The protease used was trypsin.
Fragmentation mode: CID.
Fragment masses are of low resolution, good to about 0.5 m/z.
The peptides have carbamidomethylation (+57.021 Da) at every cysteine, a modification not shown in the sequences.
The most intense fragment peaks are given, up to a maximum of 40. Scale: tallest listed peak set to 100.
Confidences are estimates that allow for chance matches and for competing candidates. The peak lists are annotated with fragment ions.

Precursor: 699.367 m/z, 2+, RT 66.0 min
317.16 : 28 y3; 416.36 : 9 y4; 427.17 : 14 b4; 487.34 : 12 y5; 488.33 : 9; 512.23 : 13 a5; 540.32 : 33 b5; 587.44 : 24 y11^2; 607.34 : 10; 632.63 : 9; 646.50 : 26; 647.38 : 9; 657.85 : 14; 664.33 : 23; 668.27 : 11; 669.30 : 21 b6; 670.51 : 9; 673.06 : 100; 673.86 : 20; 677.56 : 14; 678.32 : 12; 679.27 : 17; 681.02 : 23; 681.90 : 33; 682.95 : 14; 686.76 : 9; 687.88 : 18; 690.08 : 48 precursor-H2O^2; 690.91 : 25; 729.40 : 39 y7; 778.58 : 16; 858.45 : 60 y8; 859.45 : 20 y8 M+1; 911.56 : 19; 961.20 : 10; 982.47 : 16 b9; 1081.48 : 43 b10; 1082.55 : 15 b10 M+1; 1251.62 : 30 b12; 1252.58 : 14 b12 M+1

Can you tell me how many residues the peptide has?
Residues: 13.

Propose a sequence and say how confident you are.
[Gln->pyro-Glu]-QISDIENQAVGLK (0.99)

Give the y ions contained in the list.
y3, y4, y5, y7, y8 and y11.

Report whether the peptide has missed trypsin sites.
No.

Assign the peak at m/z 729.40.
That peak, m/z 729.40, is y7: the last 7 residues (NQAVGLK), charge 1+.